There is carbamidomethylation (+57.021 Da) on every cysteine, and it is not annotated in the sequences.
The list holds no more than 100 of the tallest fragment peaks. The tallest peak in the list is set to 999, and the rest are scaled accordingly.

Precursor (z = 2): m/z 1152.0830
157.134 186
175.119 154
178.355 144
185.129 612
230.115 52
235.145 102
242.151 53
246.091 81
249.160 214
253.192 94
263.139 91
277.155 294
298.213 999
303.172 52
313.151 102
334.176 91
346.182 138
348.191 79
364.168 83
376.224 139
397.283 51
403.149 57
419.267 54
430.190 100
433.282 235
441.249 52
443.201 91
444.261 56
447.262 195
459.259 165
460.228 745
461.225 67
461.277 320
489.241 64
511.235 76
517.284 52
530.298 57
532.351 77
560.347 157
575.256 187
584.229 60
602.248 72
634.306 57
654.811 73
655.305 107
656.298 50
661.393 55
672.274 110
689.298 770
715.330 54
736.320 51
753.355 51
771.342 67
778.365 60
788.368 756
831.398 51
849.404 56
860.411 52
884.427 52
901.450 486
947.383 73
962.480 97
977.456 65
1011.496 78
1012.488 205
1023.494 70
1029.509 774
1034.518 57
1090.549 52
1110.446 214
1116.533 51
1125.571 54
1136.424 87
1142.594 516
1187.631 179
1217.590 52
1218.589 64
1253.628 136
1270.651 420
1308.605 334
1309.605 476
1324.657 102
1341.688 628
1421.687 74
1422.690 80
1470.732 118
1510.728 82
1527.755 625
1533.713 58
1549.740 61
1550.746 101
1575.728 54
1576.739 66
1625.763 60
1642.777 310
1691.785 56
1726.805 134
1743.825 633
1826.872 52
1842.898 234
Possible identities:
#1 AILYVTDGEAQIQIVNDNGNR (confidence 99%)
Formula: C98H159N29O35
Calculated mass: 2302.1553 Da
Precursor error: -1.7 ppm
Cleavages seen: 18 of 20
Neutral mass: 2302.151 Da
Stretches of unproven order: A1-I2, G19-N20
Explained peaks:
a2: 157.134
y1: 175.119
b2: 185.129
int. YV-CO: 235.145
int. QI: 242.151
int. LY-CO: 249.160
int. YV: 263.139
int. LY: 277.155
b3: 298.213
y3: 346.182
int. LYV: 376.224
int. TDGE: 403.149
a4: 433.282
int. AQIQ: 441.249
y4-NH3: 443.201
y4: 460.228
b4: 461.277
a5: 532.351
b5: 560.347
y5: 575.256
b6: 661.393
y6-NH3: 672.274
y6: 689.298
y7-NH3: 771.342
y7: 788.368
y8-NH3: 884.427
y8: 901.450
b9: 962.480
y9-H2O: 1011.496
y9-NH3: 1012.488
y9: 1029.509
y10-NH3: 1125.571
y10: 1142.594
y11-NH3: 1253.628
y11: 1270.651
y12-NH3: 1324.657
y12: 1341.688
y13: 1470.732
y14-NH3: 1510.728
y14: 1527.755
y15-NH3: 1625.763
y15: 1642.777
y16-NH3: 1726.805
y16: 1743.825
y17: 1842.898

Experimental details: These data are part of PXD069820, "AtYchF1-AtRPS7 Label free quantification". The sample analysed here came from Arabidopsis thaliana. Sample details: material: whole seedlings; time: 11 days old. Protease for the digest: trypsin. Which instrument and fragmentation? Orbitrap Fusion Lumos and HCD.